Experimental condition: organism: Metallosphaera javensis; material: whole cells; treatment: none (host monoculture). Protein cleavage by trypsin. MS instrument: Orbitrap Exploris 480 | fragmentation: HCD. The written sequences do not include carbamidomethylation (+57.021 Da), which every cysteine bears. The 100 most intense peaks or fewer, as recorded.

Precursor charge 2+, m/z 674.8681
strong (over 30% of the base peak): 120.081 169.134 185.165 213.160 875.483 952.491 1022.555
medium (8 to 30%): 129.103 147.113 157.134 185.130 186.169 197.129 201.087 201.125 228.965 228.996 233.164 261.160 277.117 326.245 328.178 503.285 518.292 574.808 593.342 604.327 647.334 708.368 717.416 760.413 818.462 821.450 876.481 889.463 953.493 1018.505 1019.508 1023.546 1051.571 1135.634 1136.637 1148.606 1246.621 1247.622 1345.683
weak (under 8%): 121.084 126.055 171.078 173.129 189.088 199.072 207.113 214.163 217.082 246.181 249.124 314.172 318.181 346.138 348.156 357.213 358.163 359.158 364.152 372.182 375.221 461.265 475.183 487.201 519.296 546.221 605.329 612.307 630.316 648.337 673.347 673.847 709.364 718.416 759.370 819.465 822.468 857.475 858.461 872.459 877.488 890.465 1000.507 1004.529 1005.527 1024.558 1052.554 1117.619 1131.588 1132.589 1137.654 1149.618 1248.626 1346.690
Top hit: VTPVMIDTGFLR (0.99)
PTMs: none | Elemental formula: C61H101N15O17S | Bond coverage: 6 of 11 | Order not shown by the fragments: V1-T2, T8-R12
Peak identities: 593.342 = y(5); 708.368 = y(6); 821.450 = y(7); 952.491 = y(8); 1051.571 = y(9); 1148.606 = y(10); 574.808 = y(10)²⁺; 201.125 = b(2); 1131.588 = y(10)-NH3; 173.129 = a(2); 318.181 = GFL internal; 120.081 = immonium F; 121.084 = immonium F isotope; 953.493 = y(8) isotope; 1132.589 = y(10)-NH3 isotope; 1149.618 = y(10) isotope